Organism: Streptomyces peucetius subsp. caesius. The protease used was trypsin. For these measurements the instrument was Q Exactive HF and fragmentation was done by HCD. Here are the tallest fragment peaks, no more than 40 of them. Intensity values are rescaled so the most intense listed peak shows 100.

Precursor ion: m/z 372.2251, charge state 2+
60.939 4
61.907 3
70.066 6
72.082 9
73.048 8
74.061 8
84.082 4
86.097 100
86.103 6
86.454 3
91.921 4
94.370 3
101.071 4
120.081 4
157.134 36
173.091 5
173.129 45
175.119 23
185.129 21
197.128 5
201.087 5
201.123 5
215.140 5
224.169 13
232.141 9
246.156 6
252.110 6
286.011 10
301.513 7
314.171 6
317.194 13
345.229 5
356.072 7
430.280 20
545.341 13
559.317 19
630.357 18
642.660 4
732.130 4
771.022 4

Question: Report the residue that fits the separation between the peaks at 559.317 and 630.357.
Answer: Observed difference: 71.040. Matching residue: alanine (A). Residue mass: 71.037.

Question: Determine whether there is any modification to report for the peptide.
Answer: Nope.

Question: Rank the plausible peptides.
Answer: LAELAAR
Chance of being right: 98%
Could also be: none

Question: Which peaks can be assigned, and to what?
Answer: 175.119: y1, 246.156: y2, 317.194: y3, 430.280: y4, 559.317: y5, 630.357: y6, 185.129: b2, 314.171: b3, 157.134: a2, 173.091: int. AE-CO, 201.087: int. AE, 86.097: immonium L/I

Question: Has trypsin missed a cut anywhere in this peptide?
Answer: No missed sites.

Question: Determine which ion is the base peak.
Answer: You are looking at immonium L/I at m/z 86.097, which corresponds to the immonium ion of leucine or isoleucine.

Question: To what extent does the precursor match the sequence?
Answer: The calculated m/z equals 372.2241; accordingly, the error equals +2.6 ppm.